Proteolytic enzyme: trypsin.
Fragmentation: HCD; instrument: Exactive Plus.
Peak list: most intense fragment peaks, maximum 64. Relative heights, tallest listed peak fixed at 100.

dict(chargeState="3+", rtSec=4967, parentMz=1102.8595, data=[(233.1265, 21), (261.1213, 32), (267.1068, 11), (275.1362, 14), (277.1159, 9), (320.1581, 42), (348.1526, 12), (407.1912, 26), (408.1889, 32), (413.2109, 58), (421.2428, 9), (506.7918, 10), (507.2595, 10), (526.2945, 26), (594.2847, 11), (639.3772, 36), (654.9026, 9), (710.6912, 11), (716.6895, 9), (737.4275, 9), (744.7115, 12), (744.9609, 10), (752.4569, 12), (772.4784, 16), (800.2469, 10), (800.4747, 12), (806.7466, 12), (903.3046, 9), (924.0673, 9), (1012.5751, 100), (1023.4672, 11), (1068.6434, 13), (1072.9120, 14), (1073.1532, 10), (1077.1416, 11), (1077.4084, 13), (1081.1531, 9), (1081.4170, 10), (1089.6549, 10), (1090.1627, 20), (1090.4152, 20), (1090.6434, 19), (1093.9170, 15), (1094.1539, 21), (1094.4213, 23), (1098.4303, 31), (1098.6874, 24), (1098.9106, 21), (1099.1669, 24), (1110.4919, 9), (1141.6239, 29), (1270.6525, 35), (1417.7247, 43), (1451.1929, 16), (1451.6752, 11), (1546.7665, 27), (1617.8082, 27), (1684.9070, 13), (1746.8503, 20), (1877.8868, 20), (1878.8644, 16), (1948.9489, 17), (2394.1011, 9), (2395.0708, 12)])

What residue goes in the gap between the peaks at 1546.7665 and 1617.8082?
The difference is 71.0417, which corresponds to alanine (A), residue mass 71.0371.

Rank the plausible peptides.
{"GYVSPYFVTNTEAMEAEFEEPYILIHEK": 0.99}

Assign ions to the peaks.
* 413.2109 = y3 +HEK
* 526.2945 = y4 +I
* 639.3772 = y5 +L
* 752.4569 = y6 +I
* 1012.5751 = y8 +PY
* 506.7918 = y8 2+
* 1141.6239 = y9 +E
* 1270.6525 = y10 +E
* 1417.7247 = y11 +F
* 1546.7665 = y12 +E
* 1617.8082 = y13 +A
* 1746.8503 = y14 +E
* 1877.8868 = y15 +M
* 2394.1011 = y20
* 320.1581 = b3 +GYV
* 407.1912 = b4 +S
* 233.1265 = internal-PY-CO
* 261.1213 = internal-PY
* 267.1068 = internal-HE
* 277.1159 = internal-EF
* 348.1526 = internal-SPY
* 408.1889 = internal-PYF
* 507.2595 = internal-PYFV
* 737.4275 = internal-PYILIH

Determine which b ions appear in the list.
b3 and b4.

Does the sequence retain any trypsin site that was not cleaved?
None were missed.

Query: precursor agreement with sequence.
Expected m/z 1102.8566; deviation +2.7 ppm.